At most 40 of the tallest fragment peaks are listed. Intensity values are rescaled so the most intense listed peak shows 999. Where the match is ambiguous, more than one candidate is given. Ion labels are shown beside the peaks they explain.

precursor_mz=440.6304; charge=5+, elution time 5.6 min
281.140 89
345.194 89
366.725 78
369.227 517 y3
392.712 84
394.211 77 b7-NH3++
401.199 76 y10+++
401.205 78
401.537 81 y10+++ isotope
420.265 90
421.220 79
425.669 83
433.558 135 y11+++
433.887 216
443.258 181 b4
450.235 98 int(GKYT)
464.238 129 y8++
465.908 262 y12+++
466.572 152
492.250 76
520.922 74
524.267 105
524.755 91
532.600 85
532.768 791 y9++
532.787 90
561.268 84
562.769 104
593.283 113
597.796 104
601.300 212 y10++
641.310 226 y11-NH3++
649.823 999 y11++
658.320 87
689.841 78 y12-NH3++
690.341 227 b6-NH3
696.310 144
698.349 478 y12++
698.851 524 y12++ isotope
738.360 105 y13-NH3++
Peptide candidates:
1) KEGKYTPPPHHSGREEPRP, probability 90%
Mods: none
Molecular formula: C96H147N31O29
Precursor mass error: +8.0 ppm
Intensity explained: 70%
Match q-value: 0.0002
Taxon: Mus musculus
Observed mass: 2198.116 Da
Stretches of unproven order: K1-K4, Y5-P7, S12-E16, P17-P19

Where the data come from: The sample material stems from Mus musculus. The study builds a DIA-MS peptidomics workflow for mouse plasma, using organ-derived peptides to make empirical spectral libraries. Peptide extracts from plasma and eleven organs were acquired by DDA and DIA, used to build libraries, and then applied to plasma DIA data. Sample details: material: liver; extract: endogenous peptide extract. No enzymatic digestion preceded the measurement of these peptides. Analysis was carried out on timsTOF HT.